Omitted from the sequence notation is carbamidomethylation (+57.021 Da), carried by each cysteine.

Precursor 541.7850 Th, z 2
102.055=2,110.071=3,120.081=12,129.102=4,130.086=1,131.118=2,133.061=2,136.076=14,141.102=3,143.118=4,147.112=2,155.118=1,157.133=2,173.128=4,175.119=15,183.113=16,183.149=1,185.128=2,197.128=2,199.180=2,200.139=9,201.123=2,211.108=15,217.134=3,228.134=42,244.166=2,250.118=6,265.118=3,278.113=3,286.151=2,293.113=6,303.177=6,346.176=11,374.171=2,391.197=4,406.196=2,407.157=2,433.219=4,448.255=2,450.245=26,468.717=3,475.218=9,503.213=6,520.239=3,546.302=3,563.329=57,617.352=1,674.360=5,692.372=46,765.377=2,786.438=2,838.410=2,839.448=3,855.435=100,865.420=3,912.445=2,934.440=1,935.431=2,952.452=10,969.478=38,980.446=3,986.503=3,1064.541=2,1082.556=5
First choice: LNYELFQR, 99%
Formula: C50H75N13O14
Theoretical neutral mass: 1081.5556 Da
Precursor mass error: -0.2 ppm
Backbone bonds with an ion: 7 of 7
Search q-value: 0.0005
Measured neutral mass: 1081.555 Da
Residues the ladder does not order: none
Peak identities: 175.119 [y(1)] | 303.177 [y(2)] | 450.245 [y(3)] | 563.329 [y(4)] | 692.372 [y(5)] | 855.435 [y(6)] | 969.478 [y(7)] | 228.134 [b(2)] | 391.197 [b(3)] | 520.239 [b(4)] | 286.151 [y(2)-NH3] | 433.219 [y(3)-NH3] | 546.302 [y(4)-NH3] | 674.360 [y(5)-H2O] | 838.410 [y(6)-NH3] | 952.452 [y(7)-NH3] | 211.108 [b(2)-NH3] | 374.171 [b(3)-NH3] | 503.213 [b(4)-NH3] | 200.139 [a(2)] | 1082.556 [p] | 250.118 [int. NY-CO] | 265.118 [int. YE-CO] | 278.113 [int. NY] | 293.113 [int. YE] | 406.196 [int. YEL] | 407.157 [int. NYE] | 102.055 [Imm-E] | 120.081 [Imm-F] | 136.076 [Imm-Y]

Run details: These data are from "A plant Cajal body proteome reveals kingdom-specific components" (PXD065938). Taxonomy: Nicotiana benthamiana. Experimental condition: material: leaf nuclear fractions and isolated Cajal bodies; extract: fluorescence-activated sorted nuclei and particles, crosslink reversed; method: label-free, Orbitrap Exploris 480, top20 HCD; pooled peak list. Proteins were digested with trypsin. Fragment m/z values are singly charged equivalents where a charge could be assigned, and as recorded otherwise.